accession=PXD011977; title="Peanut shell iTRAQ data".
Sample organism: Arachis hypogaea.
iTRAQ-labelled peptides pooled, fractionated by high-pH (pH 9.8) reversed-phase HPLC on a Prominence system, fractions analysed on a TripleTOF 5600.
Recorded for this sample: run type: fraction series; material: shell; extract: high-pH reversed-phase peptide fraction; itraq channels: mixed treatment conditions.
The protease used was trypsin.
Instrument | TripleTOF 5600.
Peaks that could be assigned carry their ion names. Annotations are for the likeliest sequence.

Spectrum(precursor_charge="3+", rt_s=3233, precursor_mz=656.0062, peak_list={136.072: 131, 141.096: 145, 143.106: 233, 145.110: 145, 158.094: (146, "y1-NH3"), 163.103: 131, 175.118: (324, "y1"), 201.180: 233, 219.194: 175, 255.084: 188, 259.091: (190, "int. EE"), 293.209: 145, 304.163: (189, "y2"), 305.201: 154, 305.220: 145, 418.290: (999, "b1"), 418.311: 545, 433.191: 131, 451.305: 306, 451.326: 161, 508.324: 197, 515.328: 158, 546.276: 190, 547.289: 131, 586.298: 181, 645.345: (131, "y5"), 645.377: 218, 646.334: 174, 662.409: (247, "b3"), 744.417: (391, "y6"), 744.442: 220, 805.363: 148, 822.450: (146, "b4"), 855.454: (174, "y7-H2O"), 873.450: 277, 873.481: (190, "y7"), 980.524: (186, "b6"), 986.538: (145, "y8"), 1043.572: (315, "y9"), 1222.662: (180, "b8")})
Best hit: [iTRAQ8plex]-LPFC[Carbamidomethyl]TGLEVVLEER (secure, 99%)
PTMs: an iTRAQ 8-plex tag on the N-terminus and carbamidomethylation on C4; Formula: C81[13C]7H144N21[15N]O26S; Calculated mass: 1965.0548 Da; Mass error: -29.5 ppm; Matched intensity: 45%; Bond coverage: 10 of 13; Measured neutral mass: 1964.997 Da; Order not shown by the fragments: P2-F3, V10-E12